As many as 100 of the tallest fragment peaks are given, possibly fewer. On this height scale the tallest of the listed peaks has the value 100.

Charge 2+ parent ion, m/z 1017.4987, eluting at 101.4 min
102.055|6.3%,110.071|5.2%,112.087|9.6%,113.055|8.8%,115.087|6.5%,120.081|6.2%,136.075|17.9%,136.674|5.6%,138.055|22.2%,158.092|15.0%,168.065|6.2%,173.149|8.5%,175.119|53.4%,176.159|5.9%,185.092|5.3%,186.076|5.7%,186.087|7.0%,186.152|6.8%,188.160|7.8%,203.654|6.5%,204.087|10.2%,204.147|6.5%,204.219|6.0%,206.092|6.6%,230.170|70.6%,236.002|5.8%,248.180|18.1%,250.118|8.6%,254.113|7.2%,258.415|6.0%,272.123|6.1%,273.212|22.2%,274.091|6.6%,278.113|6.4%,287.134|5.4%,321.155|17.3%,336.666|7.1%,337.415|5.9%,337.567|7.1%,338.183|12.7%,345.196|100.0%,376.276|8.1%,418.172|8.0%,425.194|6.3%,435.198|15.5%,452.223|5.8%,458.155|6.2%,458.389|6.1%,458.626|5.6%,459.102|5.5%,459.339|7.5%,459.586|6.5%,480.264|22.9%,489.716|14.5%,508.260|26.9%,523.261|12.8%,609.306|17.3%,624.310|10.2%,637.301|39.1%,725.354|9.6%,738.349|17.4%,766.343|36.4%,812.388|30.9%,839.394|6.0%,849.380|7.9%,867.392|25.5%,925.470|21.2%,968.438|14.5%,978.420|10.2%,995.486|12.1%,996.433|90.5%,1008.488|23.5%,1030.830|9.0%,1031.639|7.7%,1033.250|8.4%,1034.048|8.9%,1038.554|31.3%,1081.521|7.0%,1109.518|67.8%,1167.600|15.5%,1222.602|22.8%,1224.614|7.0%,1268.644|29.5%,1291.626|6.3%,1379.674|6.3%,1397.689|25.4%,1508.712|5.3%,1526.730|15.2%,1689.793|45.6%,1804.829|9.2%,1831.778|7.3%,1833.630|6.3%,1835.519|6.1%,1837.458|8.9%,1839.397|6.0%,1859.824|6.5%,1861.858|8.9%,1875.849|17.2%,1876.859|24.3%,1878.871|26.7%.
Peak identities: {"175.119": "y1+", "338.183": "y2+", "452.223": "y3+", "523.261": "y4+", "624.310": "y5+", "725.354": "y6+", "812.388": "y7+", "925.470": "y8+", "1038.554": "y9+", "1167.600": "y10+", "1268.644": "y11+", "1397.689": "y12+", "1526.730": "y13+", "1689.793": "y14+", "345.196": "b1+", "508.260": "b2+", "637.301": "b3+", "766.343": "b4+", "867.392": "b5+", "996.433": "b6+", "1109.518": "b7+", "1222.602": "b8+", "158.092": "y1-NH3+", "321.155": "y2-NH3+", "435.198": "y3-NH3+", "1379.674": "y12-H2O+", "1508.712": "y13-H2O+", "849.380": "b5-H2O+", "978.420": "b6-H2O+", "1291.626": "b9-H2O+", "480.264": "a2+", "609.306": "a3+", "738.349": "a4+", "839.394": "a5+", "968.438": "a6+", "1081.521": "a7+", "1008.488": "parent-H2O++", "186.087": "internal AN", "250.118": "internal NY-CO", "278.113": "internal NY", "287.134": "internal TAN", "102.055": "imm E", "112.087": "imm R-NH3", "136.075": "imm Y", "230.170": "whole tag"}
Candidate sequences:
1. [TMT6plex]-DYEETELISTTANYR - near certain
Elemental formula: C85[13C]4H137N20[15N]O33
Theoretical neutral mass: 2032.9792 Da
Precursor error: +1.8 ppm
Matched intensity: 69%
Source protein: Protein Red (Ik, Q9Z1M8)
Position in protein: 113-127
Residues whose order the peaks leave open: none

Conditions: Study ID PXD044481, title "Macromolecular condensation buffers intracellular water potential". The sample was prepared from Mus musculus. Conditions of this sample: material: primary lung fibroblasts; tmt channels: control, hypoosmotic, hyperosmotic, low temperature, high temperature (duplicates) mixed in one run. Digestion was done with trypsin. Instrument used: Q Exactive. Fragmentation used: HCD.